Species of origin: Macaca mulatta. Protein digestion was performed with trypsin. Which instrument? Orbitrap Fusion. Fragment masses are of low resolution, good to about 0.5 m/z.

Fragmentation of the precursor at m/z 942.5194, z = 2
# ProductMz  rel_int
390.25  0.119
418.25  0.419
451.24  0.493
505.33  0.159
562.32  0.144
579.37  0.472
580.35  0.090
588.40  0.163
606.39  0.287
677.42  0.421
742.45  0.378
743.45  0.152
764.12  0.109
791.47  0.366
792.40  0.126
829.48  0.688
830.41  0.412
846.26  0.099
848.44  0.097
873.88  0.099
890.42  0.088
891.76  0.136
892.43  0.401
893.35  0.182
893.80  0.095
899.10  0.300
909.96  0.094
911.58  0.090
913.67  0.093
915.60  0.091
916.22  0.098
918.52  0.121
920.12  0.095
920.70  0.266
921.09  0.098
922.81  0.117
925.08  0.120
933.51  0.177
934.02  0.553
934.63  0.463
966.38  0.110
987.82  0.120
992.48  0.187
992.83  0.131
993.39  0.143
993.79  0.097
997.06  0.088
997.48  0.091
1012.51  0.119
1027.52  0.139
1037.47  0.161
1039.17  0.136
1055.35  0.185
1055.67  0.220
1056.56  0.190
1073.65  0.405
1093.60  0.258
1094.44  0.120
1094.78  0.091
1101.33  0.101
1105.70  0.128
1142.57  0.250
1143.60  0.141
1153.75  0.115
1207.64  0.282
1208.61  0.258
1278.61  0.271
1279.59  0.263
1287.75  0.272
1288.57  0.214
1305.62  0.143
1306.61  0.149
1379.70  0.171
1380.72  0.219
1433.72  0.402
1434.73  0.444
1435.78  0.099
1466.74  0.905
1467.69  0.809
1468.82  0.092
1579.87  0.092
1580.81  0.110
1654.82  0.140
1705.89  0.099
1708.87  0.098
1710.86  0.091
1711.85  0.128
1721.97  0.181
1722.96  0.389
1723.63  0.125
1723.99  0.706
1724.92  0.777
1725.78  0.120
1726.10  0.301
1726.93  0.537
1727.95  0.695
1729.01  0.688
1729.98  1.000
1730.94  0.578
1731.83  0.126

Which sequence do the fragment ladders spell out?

A neutral mass of 1883.024 Da follows from the precursor at m/z 942.5194 with charge 2+.

y fragments, read from the C-terminus, starting with one water and one proton (19.018):
y1 451.24: +432.22 = K(+304.21)
y2 579.37: +128.13 = Q
y3 742.45: +163.08 = Y
y4 829.48: +87.03 = S
y5 992.48: +163.00 = Y
y6 1093.60: +101.12 = T
y7 1207.64: +114.04 = N
y8 1278.61: +70.97 = A
y9 1379.70: +101.09 = T
y10 1466.74: +87.04 = S
Going from the last y ion to the whole peptide (MH+): 417.29 = L/I with the terminal +304.21

b series, N-terminal end first, starting from the mass of a proton (1.007):
b1 418.25: +417.24 = L/I with the terminal +304.21
b2 505.33: +87.08 = S
b3 606.39: +101.06 = T
b4 677.42: +71.03 = A
b5 791.47: +114.05 = N
b6 892.43: +100.96 = T
b7 1055.67: +163.24 = Y
b8 1142.57: +86.90 = S
b9 1305.62: +163.05 = Y
b10 1433.72: +128.10 = Q
Beyond the last b ion, up to the whole peptide (MH+, less water): 432.30 = K(+304.21)

Spectrum assigned to [TMTpro]-LSTANTYSYQK[TMTpro] (calc. 1883.029 Da). Note that the steps do not separate L from I.

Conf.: very high
Marked peaks: 451.24 is y1, 579.37 is y2, 742.45 is y3, 829.48 is y4, 992.48 is y5, 1093.60 is y6, 1207.64 is y7, 1278.61 is y8, 1379.70 is y9, 1466.74 is y10, 418.25 is b1, 505.33 is b2, 606.39 is b3, 677.42 is b4, 791.47 is b5, 892.43 is b6, 1055.67 is b7, 1142.57 is b8, 1305.62 is b9, 1433.72 is b10, 562.32 is y2-NH3, 588.40 is b3-H2O, 1037.47 is b7-H2O, 1287.75 is b9-H2O, 390.25 is a1, 933.51 is p-H2O 2+, 580.35 is y2 M+1, 743.45 is y3 M+1, 792.40 is b5 M+1, 830.41 is y4 M+1, 893.35 is b6 M+1, 1094.44 is y6 M+1, 1143.60 is b8 M+1, 1208.61 is y7 M+1, 1279.59 is y8 M+1, 1288.57 is b9-H2O M+1, 1434.73 is b10 M+1, 1467.69 is y10 M+1